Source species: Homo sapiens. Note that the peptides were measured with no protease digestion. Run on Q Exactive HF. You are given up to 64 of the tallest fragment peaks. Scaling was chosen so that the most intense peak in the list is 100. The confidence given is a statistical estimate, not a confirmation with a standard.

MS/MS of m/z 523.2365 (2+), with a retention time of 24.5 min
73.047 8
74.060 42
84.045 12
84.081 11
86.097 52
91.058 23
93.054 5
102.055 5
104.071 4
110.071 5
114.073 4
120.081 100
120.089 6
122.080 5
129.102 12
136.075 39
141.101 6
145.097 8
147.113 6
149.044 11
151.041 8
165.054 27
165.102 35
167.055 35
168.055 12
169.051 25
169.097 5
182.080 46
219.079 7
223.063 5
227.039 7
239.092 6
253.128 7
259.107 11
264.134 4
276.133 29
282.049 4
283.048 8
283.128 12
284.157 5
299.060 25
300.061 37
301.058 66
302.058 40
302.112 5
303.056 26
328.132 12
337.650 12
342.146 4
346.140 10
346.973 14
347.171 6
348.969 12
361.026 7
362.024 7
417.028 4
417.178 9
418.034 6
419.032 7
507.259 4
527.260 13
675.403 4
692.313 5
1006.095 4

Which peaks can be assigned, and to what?
182.080 -> y1; 283.128 -> y2; 276.133 -> b2; 347.171 -> b3; 259.107 -> b2-NH3; 527.260 -> b5-H2O; 328.132 -> PTM(ox)-H2O internal; 346.140 -> PTM(ox) internal; 417.178 -> APTM(ox) internal; 74.060 -> imm T; 84.045 -> imm Q-NH3; 120.081 -> imm F; 136.075 -> imm Y

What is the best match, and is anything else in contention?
{"FQAPTM(ox)ATY": "99%"}

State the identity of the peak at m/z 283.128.
The ion y2 accounts for m/z 283.128: the last 2 residues (TY), charge 1+.

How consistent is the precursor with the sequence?
The computed m/z is 523.2366; the error is therefore -0.2 ppm.

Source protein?
SUN domain-containing protein 2 (SUN2, Q9UH99), residues 679 to 687.